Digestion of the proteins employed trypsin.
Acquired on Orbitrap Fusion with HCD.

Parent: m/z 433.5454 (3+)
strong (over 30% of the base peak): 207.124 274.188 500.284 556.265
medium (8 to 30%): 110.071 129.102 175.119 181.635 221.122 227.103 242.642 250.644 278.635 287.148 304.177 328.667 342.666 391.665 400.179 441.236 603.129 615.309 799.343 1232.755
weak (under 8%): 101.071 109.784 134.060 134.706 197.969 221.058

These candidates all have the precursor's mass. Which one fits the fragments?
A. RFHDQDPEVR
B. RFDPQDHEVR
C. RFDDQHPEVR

The answer is A, RFHDQDPEVR. Count the b and y ions that match: 13 for A, 3 for B and 7 for C.

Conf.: firm
Assignments:
175.119: y1 +R
274.188: y2 +V
500.284: y4 +PE
250.644: y4²⁺
615.309: y5 +D
304.177: b2 +RF
441.236: b3 +H
221.122: b3²⁺
556.265: b4 +D
278.635: b4²⁺
342.666: b5²⁺ +Q
799.343: b6 +D
400.179: b6²⁺
287.148: b2-NH3
391.665: b6-NH3²⁺
227.103: internal-PE
101.071: imm(Q)
110.071: imm(H)